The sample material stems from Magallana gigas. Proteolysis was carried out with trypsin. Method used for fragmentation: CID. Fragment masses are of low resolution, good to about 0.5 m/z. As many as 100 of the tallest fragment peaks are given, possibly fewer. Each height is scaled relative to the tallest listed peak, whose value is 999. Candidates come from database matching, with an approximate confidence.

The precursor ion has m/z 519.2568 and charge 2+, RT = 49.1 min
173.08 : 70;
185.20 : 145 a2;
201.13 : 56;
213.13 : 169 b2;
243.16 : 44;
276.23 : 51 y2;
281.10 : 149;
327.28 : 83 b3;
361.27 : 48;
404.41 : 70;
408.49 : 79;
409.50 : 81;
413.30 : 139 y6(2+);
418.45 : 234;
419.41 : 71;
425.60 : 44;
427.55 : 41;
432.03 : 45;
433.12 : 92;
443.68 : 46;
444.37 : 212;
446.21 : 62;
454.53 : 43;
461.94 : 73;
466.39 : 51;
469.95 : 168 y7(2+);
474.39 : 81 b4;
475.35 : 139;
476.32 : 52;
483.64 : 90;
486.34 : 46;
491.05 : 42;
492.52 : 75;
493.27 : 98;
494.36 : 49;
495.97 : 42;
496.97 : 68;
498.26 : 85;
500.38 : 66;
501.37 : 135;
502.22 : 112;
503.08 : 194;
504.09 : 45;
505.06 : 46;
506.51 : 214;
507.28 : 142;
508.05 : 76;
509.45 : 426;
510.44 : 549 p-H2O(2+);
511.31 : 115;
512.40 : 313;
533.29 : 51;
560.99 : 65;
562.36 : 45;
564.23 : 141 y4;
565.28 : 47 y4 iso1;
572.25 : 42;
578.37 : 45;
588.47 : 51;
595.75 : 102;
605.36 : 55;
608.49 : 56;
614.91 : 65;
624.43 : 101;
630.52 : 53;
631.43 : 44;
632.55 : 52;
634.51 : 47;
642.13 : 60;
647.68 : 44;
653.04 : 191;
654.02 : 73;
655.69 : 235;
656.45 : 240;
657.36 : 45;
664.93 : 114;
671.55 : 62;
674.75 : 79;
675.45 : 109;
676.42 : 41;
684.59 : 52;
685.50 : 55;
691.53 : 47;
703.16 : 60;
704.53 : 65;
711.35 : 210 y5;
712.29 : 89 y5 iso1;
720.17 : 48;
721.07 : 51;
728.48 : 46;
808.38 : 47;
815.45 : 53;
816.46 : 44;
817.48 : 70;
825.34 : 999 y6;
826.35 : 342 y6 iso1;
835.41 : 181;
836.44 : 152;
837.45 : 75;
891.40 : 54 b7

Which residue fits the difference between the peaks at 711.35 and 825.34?
The interval measures 113.99 and matches asparagine (N), residue mass 114.04.

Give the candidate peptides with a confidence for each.
VLNFC[+57.0215]QEK (prob. 99%)

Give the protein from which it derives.
Aminoacyl-transfer RNA synthetases class-II family profile domain-containing protein (A0A8W8KD02), residues 153 to 160 (not unique: other genes encoding it, 1).

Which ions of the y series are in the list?
y2, y4, y5, y6 and y7.

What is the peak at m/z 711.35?
The m/z 711.35 peak is y5, meaning the last 5 residues (FCQEK), charge 1+.